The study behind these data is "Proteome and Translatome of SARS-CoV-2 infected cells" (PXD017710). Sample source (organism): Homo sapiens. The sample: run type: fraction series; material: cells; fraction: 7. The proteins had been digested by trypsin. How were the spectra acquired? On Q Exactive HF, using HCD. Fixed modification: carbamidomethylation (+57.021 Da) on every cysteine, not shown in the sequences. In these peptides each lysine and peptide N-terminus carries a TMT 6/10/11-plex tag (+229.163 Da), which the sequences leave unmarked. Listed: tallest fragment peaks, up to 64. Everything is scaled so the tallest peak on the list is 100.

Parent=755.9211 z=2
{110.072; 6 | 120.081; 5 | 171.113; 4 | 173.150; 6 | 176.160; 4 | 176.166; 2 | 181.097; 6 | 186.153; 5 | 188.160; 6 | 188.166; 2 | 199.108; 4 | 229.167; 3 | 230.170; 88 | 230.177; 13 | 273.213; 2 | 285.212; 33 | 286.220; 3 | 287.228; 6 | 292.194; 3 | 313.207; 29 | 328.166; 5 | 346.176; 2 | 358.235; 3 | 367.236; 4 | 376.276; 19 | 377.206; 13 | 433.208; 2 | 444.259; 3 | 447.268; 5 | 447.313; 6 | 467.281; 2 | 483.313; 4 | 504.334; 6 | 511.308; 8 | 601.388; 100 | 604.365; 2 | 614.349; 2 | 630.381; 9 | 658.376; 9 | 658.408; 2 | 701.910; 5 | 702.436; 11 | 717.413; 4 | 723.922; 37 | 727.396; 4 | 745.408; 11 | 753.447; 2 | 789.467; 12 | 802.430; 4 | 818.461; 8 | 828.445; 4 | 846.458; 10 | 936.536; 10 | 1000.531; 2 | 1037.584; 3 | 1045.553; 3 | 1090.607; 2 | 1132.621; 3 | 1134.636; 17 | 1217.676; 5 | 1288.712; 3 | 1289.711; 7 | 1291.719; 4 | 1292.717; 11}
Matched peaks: imm. F = 120.081, intact tag = 230.170, int. PTF-H2O = 328.166, int. PTF = 346.176, y1 = 376.276, b1 = 377.206, int. PTFS = 433.208, y2 = 447.313, y3 = 504.334, b3-CH4SO = 511.308, y4 = 601.388, b4-CH4SO = 658.376, y5 = 702.436, p-CH4SO^2 = 723.922, b5-CH4SO = 745.408, y6 = 789.467, b6-CH4SO = 846.458, y7 = 936.536, b8-CH4SO = 1000.531, y8 = 1037.584, y9 = 1134.636
Interpretation: M(ox)PTFSTPGAK (99%)
Mods: oxidation on M1
Calculated monoisotopic mass: 1509.8267 Da
Matched intensity: 61%
Protein match: Neuroblast differentiation-associated protein AHNAK (AHNAK, Q09666)
Residues: 633-642
Protein's organism: Homo sapiens
Neutral mass: 1509.828 Da